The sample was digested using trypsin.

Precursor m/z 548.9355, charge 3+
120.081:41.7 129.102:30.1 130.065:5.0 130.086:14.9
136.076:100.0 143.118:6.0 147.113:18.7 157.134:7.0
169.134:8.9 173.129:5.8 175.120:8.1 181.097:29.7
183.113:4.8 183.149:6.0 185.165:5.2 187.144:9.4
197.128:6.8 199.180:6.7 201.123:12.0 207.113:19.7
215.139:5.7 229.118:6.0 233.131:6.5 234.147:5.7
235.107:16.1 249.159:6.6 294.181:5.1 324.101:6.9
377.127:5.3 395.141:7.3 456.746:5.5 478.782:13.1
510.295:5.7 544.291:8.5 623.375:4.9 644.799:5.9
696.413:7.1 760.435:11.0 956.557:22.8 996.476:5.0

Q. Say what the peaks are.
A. 147.113: y1 +K | 234.147: y2 +S | 510.295: y4 +YL | 623.375: y5 +I | 760.435: y6 +H | 956.557: y8 +PV | 478.782: y8 2+ | 324.101: b2 +YC[+57.0215] | 129.102: y1-H2O | 130.086: y1-NH3 | 169.134: int PV-CO | 173.129: int LS-CO | 183.113: int LS-H2O | 197.128: int PV | 201.123: int LS | 207.113: int SF-CO | 235.107: int SF | 377.127: int C[+57.0215]SF-H2O | 395.141: int C[+57.0215]SF | 120.081: imm F | 136.076: imm Y

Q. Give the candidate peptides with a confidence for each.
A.
1) YC[+57.0215]SFMPVHIYLSK (99%)

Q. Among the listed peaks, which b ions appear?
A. b2.

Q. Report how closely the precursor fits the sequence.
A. Computed m/z 548.9353, giving +0.4 ppm error.